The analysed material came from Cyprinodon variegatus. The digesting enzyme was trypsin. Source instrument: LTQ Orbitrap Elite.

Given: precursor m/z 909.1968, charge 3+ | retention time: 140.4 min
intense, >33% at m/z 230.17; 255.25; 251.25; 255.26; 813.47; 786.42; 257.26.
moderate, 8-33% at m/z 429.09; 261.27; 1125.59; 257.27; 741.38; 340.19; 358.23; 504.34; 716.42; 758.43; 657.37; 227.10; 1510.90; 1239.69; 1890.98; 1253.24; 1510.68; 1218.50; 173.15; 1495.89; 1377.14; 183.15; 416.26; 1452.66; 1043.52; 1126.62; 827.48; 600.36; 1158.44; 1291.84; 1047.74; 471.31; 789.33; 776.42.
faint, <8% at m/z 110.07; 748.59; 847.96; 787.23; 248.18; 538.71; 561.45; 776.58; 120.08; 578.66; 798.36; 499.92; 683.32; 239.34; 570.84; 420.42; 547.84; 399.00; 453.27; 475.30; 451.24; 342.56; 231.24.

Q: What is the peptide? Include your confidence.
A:
- [TMT6plex]-QLEGEPIEIVFAK[TMT6plex]PPDQK[TMT6plex] [almost certain, 99%]

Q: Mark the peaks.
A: 120.08 -> F immonium, 230.17 -> whole tag, 358.23 -> b1, 471.31 -> b2, 504.34 -> y2, 600.36 -> b3, 657.37 -> b4, 716.42 -> y4, 758.43 -> a5, 786.42 -> b5, 813.47 -> y5, 1125.59 -> b8